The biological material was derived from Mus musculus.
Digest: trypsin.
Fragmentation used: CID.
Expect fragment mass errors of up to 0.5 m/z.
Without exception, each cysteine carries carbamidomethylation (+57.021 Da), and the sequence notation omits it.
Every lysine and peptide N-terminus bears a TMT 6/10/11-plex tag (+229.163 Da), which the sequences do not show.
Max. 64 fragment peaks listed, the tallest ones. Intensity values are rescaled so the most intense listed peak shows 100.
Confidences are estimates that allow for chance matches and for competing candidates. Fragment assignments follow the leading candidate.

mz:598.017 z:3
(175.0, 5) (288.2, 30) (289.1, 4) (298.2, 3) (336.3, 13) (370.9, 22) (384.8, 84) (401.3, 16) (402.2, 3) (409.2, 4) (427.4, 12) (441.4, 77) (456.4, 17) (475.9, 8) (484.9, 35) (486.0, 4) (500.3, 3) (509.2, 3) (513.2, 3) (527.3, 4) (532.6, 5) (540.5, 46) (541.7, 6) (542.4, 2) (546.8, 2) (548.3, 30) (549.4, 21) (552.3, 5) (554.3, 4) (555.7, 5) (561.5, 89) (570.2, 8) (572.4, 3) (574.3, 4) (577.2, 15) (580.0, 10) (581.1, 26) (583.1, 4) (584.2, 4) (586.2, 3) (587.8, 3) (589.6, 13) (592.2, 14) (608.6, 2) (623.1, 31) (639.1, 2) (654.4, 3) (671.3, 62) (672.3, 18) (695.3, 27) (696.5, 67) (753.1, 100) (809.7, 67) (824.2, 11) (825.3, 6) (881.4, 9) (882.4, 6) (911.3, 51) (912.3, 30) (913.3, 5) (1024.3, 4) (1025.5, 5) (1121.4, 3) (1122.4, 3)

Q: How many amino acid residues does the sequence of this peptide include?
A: 13 amino acid residues.

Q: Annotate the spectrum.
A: 175.0 is y1 | 288.2 is y2 | 401.3 is y3 | 548.3 is y4 | 695.3 is y5 | 824.2 is y6 | 911.3 is y7 | 456.4 is y7++ | 1024.3 is y8 | 1121.4 is y9 | 561.5 is y9++ | 654.4 is y10++ | 671.3 is b4 | 336.3 is b4++ | 384.8 is b5++ | 881.4 is b6 | 441.4 is b6++ | 484.9 is b7++ | 623.1 is b9++ | 696.5 is b10++ | 753.1 is b11++ | 809.7 is b12++ | 475.9 is b7-H2O++ | 540.5 is b8-H2O++ | 592.2 is precursor-H2O+++ | 402.2 is y3 isotope | 672.3 is b4 isotope | 825.3 is y6 isotope | 882.4 is b6 isotope | 912.3 is y7 isotope

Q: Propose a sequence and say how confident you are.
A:
1) IAAWPISEFFLIR [99%]

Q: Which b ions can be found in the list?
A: b4, b5, b6, b7, b9, b10, b11 and b12.